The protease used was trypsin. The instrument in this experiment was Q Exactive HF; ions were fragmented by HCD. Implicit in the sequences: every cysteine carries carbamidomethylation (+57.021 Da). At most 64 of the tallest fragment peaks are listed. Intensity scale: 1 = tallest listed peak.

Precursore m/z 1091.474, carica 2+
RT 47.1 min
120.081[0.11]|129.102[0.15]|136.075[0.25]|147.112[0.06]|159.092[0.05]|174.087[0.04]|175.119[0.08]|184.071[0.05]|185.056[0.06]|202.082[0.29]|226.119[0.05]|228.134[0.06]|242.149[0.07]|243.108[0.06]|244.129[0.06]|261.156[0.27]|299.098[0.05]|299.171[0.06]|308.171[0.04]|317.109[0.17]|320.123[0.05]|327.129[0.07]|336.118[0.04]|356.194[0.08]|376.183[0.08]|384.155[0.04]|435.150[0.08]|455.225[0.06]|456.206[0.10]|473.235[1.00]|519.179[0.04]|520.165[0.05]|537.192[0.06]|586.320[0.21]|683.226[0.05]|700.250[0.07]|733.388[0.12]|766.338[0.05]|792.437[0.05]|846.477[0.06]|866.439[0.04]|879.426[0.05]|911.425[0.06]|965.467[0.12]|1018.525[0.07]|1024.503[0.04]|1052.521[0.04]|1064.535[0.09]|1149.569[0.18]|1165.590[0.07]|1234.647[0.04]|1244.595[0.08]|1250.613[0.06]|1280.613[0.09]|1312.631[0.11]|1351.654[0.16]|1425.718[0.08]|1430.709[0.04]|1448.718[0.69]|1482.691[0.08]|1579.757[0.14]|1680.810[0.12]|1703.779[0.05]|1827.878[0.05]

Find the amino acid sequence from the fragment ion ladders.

The precursor m/z of 1091.474 at charge 2+ translates to a neutral mass of 2180.933 Da.

Take water plus a proton (19.018) as the start and read the y series from the C-terminus:
y1 147.112: +128.094 = K
y2 261.156: +114.044 = N
y3 376.183: +115.027 = D
y4 473.235: +97.052 = P
y5 586.320: +113.085 = L/I
y6 733.388: +147.068 = F
y7 846.477: +113.089 = L/I
y9 1018.525: +172.048 = possibly D + G
y10 1165.590: +147.065 = F
y11 1280.613: +115.023 = D
y12 1351.654: +71.041 = A
y13 1482.691: +131.037 = M
MH+ minus the last y ion: 699.25 = unidentified residues

Reading the b ions from the N-terminus, with a proton (1.007) as the start:
b2 202.082: +201.075 = possibly N + S
b3 317.109: +115.027 = D
b5 537.192: +220.083 = possibly G + Y
b6 700.250: +163.058 = Y

That gives [201.075 Da]D[220.083 Da]YMADF[172.048 Da]LFLPDNK; these steps do not settle the rest. Any L could be I.

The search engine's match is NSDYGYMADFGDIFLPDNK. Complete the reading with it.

NS accounts for the 201.075 gap (calc. 201.075).
YG accounts for the 220.083 gap (calc. 220.085).
GD accounts for the 172.048 gap (calc. 172.048).
Peptide mass: 2180.936 Da (calculated).

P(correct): 0.99
Identified fragments: 120.081: imm. F, 129.102: y1-18, 136.075: imm. Y, 147.112: y1, 174.087: a2, 184.071: b2-18, 185.056: b2-17, 202.082: b2, 244.129: y2-17, 261.156: y2, 299.098: b3-18, 317.109: b3, 320.123: internal DFG, 327.129: internal PDN, 336.118: internal DYG, 376.183: y3, 384.155: internal YGY, 435.150: internal DFGD, 455.225: y4-18, 456.206: y4-17, 473.235: y4, 519.179: b5-18, 520.165: b5-17, 537.192: b5, 586.320: y5, 683.226: b6-17, 700.250: b6, 733.388: y6, 846.477: y7, 1018.525: y9, 1165.590: y10, 1280.613: y11, 1351.654: y12, 1482.691: y13